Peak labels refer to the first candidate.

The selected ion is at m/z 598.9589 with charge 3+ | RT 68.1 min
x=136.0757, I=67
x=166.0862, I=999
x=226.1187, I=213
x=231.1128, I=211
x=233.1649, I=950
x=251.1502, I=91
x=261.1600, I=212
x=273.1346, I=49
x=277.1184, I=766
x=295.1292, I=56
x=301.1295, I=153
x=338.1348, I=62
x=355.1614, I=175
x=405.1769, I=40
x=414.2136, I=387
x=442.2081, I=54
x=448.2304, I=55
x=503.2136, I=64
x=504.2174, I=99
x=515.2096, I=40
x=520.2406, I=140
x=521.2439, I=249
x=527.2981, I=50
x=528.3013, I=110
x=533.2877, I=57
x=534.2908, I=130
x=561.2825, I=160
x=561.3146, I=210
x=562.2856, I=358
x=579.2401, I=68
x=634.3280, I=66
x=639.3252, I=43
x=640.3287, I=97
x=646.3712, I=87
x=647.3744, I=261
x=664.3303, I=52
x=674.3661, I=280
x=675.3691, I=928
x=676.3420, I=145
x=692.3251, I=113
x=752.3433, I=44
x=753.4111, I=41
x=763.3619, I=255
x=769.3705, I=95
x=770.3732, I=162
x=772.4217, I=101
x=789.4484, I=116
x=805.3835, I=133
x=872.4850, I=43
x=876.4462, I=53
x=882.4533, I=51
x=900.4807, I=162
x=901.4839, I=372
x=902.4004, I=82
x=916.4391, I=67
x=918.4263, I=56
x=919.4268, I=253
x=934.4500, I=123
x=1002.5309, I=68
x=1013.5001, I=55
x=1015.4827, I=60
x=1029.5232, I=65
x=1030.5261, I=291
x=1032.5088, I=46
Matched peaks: 136.08 [immonium Y], 448.23 [y3], 561.31 [y4], 579.24 [b5], 664.33 [a6], 676.34 [y5], 692.33 [b6], 763.36 [b7], 805.38 [y6], 876.45 [b8], 902.40 [y7-NH3], 919.43 [y7], 1015.48 [y8-NH3], 1032.51 [y8]
Peptide call: DGKDYIALNEDLRSW, 0.45 or DGKDYLALNEDLRSW, 0.45

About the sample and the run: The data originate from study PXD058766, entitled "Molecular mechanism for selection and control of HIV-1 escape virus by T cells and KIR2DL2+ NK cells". Species listed for the study: Homo sapiens and Human immunodeficiency virus 1. Sample conditions: strain: CD4.221-C*12:02; material: B lymphoblastoid cells; treatment: HIV-1 NL4-3 PolV472A infection; genotype: virus Pol V472A mutant; time: 3 days post infection; extract: HLA class I peptides (W6/32 immunoprecipitation); fraction: even fraction pool. There was no protease digestion in this experiment. Data acquired on Q Exactive HF.